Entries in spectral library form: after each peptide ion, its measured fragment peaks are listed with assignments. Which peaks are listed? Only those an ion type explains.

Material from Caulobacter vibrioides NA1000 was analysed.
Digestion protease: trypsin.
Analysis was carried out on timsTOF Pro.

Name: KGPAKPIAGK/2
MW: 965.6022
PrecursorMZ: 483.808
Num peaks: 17
204.133 2 y2
275.170 5 y3
290.184 2 b6++
297.190 4 int(PAK)
354.210 2 b4
388.257 2 y4
474.806 2 precursor-H2O++
578.367 2 int(PAKPIA)
613.405 11 y6
684.448 9 y7
692.452 8 b7
763.485 16 b8
764.467 2 y8-NH3
781.493 34 y8
820.502 7 b9
838.517 52 y9
966.610 100 precursor
Assignment confidence: firm, 99%

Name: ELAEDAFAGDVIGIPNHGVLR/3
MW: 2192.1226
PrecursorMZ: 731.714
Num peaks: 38
215.140 6 a2
243.131 7 b2
296.164 7 b3-H2O
314.171 6 b3
316.113 10 int(AED)
334.140 4 int(DAF)
387.150 5 int(AEDA)
388.221 4 y7-NH3++
391.161 8 int(FAGD)
425.203 8 b4-H2O
429.200 4 int(LAED)
444.294 6 y4
538.320 5 y10++
540.229 14 b5-H2O
581.354 5 y5
587.854 6 y11++
611.268 14 b6-H2O
629.273 6 b6
673.886 9 y13++
678.365 4 y6-NH3
695.398 4 y6
758.340 3 b7-H2O
774.417 8 y15-NH3++
792.448 100 y7
847.383 6 b8
905.536 11 y8
962.550 32 y9
1019.435 4 b10
1075.645 11 y10
1174.698 3 y11
1346.759 27 y13
1417.798 34 y14
1564.845 29 y15
1635.901 26 y16
1750.925 25 y17
1861.946 6 y18-H2O
1879.964 22 y18
1951.000 36 y19
Assignment confidence: firm, 99%